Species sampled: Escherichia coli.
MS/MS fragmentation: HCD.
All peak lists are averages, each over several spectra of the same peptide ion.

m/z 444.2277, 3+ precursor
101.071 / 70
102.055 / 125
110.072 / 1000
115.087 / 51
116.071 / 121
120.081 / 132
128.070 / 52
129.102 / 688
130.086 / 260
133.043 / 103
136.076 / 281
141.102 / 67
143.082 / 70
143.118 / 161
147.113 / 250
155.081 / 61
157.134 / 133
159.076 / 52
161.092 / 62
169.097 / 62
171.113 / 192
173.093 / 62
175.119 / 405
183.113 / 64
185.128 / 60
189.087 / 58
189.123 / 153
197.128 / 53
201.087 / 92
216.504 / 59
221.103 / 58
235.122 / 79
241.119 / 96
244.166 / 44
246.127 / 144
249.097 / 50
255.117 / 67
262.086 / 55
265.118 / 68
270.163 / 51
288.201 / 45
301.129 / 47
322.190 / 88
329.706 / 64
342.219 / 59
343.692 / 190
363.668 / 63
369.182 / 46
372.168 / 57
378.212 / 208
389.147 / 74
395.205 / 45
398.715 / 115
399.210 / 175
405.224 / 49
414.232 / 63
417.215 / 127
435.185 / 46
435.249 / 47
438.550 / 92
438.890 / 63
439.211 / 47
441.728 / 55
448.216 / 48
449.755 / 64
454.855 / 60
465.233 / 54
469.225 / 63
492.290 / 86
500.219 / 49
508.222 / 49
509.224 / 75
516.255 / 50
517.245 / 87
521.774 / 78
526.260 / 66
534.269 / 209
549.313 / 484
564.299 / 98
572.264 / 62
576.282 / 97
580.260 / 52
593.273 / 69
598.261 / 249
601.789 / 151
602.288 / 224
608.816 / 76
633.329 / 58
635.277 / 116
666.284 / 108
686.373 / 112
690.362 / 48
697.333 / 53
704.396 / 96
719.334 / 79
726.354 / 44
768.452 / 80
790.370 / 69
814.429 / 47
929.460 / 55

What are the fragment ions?
110.072 = Imm-H | 549.313 = y5 | 175.119 = y1 | 602.288 = y10²⁺ 13C | 343.692 = y6²⁺ | 399.210 = y7-NH3²⁺ | 601.789 = y10²⁺ | 120.081 = Imm-F | 686.373 = y6 | 133.043 = Imm-C(cam) | 438.550 = prec-NH3³⁺ | 517.245 = b4 | 492.290 = y4 | 521.774 = y9²⁺ | 389.147 = int C[+57.0215]LD | 101.071 = Imm-Q | 593.273 = y10-NH3²⁺ | 438.890 = prec-NH3³⁺ 13C | 929.460 = y8 | 465.233 = y8²⁺ | 500.219 = b4-NH3 | 814.429 = y7 | 288.201 = y2

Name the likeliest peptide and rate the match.
- KC[+57.0215]LDQHGGFIR (99%)

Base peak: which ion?
m/z 110.072 = Imm-H; the immonium ion of histidine.

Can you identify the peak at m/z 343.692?
m/z 343.692 corresponds to y6²⁺, i.e. the last 6 residues (HGGFIR), charge 2+.

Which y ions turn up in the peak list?
y1, y2, y4, y5, y6, y7, y8, y9 and y10.

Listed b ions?
b4.